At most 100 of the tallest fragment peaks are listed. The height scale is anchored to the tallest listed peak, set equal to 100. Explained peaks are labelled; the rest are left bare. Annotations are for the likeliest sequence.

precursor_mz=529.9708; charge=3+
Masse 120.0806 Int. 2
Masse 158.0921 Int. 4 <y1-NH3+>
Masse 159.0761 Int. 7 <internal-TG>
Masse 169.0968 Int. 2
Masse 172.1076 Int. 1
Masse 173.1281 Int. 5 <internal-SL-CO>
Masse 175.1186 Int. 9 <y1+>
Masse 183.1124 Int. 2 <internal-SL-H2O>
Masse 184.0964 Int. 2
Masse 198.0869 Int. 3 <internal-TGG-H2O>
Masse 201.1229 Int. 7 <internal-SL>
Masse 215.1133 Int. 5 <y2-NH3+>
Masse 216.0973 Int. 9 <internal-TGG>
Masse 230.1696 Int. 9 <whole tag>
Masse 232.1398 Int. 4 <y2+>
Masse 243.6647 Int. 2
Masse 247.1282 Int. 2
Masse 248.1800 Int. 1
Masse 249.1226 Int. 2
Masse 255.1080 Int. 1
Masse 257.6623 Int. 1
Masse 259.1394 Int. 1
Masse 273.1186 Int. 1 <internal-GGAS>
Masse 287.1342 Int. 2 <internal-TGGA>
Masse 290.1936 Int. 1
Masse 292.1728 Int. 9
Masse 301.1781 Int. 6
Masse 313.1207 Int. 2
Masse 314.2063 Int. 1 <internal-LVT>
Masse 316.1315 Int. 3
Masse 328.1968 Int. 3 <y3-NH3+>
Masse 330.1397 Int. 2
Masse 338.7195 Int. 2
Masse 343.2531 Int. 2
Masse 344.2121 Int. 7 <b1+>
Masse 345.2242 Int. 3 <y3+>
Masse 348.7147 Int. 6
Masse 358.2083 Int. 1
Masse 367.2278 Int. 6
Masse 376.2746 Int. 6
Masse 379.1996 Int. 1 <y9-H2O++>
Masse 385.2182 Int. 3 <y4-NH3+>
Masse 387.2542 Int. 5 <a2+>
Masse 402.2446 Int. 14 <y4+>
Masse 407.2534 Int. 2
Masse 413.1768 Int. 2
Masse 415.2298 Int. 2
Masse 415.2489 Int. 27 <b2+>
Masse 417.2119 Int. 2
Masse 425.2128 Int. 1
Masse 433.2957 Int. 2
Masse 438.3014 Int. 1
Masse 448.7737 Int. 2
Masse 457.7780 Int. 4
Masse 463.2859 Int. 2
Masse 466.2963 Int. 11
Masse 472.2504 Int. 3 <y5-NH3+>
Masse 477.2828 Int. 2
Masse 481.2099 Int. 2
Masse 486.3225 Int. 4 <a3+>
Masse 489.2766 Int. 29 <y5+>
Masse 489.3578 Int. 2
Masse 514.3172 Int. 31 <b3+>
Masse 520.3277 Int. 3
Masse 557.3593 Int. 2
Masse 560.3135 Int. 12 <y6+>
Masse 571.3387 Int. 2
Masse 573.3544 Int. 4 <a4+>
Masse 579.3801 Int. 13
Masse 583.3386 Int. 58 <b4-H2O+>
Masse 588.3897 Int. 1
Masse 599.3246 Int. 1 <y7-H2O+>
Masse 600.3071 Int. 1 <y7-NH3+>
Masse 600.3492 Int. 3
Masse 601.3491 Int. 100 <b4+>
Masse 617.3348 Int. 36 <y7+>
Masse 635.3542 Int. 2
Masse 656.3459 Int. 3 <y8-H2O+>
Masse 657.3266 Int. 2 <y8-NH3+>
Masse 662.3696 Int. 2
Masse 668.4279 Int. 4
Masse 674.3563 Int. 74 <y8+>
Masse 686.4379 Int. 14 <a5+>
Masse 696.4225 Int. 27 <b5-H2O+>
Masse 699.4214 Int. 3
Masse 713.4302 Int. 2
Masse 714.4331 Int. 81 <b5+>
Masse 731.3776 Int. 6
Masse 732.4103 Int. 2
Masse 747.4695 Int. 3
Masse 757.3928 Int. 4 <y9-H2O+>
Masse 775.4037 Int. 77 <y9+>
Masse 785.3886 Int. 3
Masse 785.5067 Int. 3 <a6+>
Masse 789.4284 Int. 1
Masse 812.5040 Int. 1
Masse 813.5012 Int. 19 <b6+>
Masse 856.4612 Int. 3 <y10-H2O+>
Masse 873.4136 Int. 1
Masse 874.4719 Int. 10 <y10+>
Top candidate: [+229.1629]-NAVSLVTGGASGLGR
Conf.: 0.99
Not ruled out: nothing close
Mods: a TMT 6/10/11-plex tag on the N-terminus
Theoretical neutral mass: 1586.8943 Da
Matched intensity: 83%
Backbone bonds with an ion: 14 of 14
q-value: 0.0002
Organism: Drosophila melanogaster
Stretches of unproven order: none

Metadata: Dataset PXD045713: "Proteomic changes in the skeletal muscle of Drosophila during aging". Sample organism: Drosophila melanogaster. Experimental condition: run type: fraction series; strain: w1118; material: thorax (skeletal muscle), male; mixed conditions: age 1 week and 8 weeks; fraction: 5. The peptides come from proteins digested with trypsin. Instrument and fragmentation method: Orbitrap Fusion, HCD.